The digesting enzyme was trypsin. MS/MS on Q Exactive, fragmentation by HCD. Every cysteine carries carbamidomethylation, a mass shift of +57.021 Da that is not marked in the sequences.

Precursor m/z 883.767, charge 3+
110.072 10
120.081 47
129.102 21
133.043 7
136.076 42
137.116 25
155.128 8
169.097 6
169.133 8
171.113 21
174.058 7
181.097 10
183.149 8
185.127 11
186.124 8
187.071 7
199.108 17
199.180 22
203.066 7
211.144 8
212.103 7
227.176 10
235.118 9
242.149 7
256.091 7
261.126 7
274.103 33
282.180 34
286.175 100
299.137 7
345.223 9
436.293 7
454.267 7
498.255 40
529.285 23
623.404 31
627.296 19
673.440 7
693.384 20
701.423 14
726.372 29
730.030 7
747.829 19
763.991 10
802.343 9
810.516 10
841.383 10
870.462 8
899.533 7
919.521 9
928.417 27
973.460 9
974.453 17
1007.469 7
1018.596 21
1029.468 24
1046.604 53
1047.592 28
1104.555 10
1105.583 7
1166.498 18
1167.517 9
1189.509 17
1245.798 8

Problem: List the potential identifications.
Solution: LGPGR[Label:13C(6)15N(4)]PLPTFPTSECTSDVEPDTR[Label:13C(6)15N(4)]
Assignment confidence: 0.90

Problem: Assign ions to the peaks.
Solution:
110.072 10 n/a
120.081 47 imm(F)
129.102 21 n/a
133.043 7 imm(C(cam))
136.076 42 n/a
137.116 25 n/a
155.128 8 n/a
169.097 6 n/a
169.133 8 n/a
171.113 21 b2
174.058 7 n/a
181.097 10 n/a
183.149 8 n/a
185.127 11 y1
186.124 8 n/a
187.071 7 n/a
199.108 17 n/a
199.180 22 n/a
203.066 7 n/a
211.144 8 n/a
212.103 7 GPG internal
227.176 10 n/a
235.118 9 n/a
242.149 7 n/a
256.091 7 n/a
261.126 7 n/a
274.103 33 n/a
282.180 34 n/a
286.175 100 y2
299.137 7 n/a
345.223 9 n/a
436.293 7 n/a
454.267 7 n/a
498.255 40 y4
529.285 23 n/a
623.404 31 n/a
627.296 19 y5
673.440 7 a7
693.384 20 n/a
701.423 14 b7
726.372 29 y6
730.030 7 n/a
747.829 19 n/a
763.991 10 n/a
802.343 9 y14++
810.516 10 n/a
841.383 10 y7
870.462 8 n/a
899.533 7 b9
919.521 9 n/a
928.417 27 y8
973.460 9 n/a
974.453 17 n/a
1007.469 7 n/a
1018.596 21 n/a
1029.468 24 y9
1046.604 53 b10
1047.592 28 n/a
1104.555 10 n/a
1105.583 7 n/a
1166.498 18 n/a
1167.517 9 n/a
1189.509 17 y10
1245.798 8 n/a

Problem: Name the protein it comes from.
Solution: ATP-dependent RNA helicase DDX54 (DDX54, Q8TDD1), residues 59 to 82.

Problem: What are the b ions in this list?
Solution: b2, b7, b9 and b10.

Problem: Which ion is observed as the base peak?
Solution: m/z 286.175 is identified as y2, representing the last 2 residues (TR), charge 1+.